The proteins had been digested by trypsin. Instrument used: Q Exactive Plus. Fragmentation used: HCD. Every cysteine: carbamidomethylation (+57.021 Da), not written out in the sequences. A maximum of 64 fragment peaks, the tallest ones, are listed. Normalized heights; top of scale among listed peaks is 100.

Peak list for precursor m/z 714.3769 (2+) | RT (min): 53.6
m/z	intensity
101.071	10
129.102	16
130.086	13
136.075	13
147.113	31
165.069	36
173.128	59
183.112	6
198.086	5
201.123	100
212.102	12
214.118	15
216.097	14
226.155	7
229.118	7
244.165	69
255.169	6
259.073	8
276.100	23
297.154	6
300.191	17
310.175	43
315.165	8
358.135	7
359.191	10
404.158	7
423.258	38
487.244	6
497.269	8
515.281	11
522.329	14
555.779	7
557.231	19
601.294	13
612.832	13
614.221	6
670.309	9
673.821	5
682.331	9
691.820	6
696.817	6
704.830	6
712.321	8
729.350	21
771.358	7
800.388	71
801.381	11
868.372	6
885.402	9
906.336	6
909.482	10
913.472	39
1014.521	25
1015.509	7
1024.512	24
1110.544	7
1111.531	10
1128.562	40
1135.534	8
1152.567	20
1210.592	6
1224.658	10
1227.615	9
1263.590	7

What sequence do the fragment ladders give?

The neutral mass of the precursor (m/z 714.3769, 2+) is 1426.739 Da.

y series from the C-terminal end, starting value H2O + H+ (19.018):
y1 147.113: +128.095 = K
y2 244.165: +97.052 = P
y3 359.191: +115.026 = D
y5 601.294: +242.103 = a gap (could be N + Q, in either order)
y6 729.350: +128.056 = Q
y7 800.388: +71.038 = A
y8 913.472: +113.084 = L/I
y9 1014.521: +101.049 = T
y10 1128.562: +114.041 = N
End of the y ladder to MH+: 299.18 = an open gap

b series, read from the N-terminus, beginning at a proton (1.007):
b2 201.123: +200.116 = a gap (could be L/I + S, or T + V, in either order)
b3 300.191: +99.068 = V
b5 515.281: +215.090 = a gap (could be N + T, or Q + S, in either order)

So far the sequence reads [gap 200.116]VNTLAQ[gap 242.103]DPK, with masses in place of the unread parts. L is written for L/I.

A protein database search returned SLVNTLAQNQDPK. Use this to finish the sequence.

200.116 Da is SL, whose residues add up to 200.116.
242.103 Da is NQ, whose residues add up to 242.102.
Its calculated mass is 1426.742 Da, and the precursor gives 1426.739.

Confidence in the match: 99%
Annotation: 147.11 [y1+], 244.17 [y2+], 359.19 [y3+], 601.29 [y5+], 729.35 [y6+], 800.39 [y7+], 913.47 [y8+], 1014.52 [y9+], 1128.56 [y10+], 201.12 [b2+], 300.19 [b3+], 515.28 [b5+], 129.10 [y1-H2O+], 130.09 [y1-NH3+], 226.16 [y2-H2O+], 712.32 [y6-NH3+], 1110.54 [y10-H2O+], 1111.53 [y10-NH3+], 555.78 [y10-H2O++], 183.11 [b2-H2O+], 497.27 [b5-H2O+], 173.13 [a2+], 198.09 [internal-NT-H2O], 214.12 [internal-VN], 216.10 [internal-NT], 297.15 [internal-VNT-H2O], 315.17 [internal-VNT], 358.14 [internal-NQD], 101.07 [imm(Q)]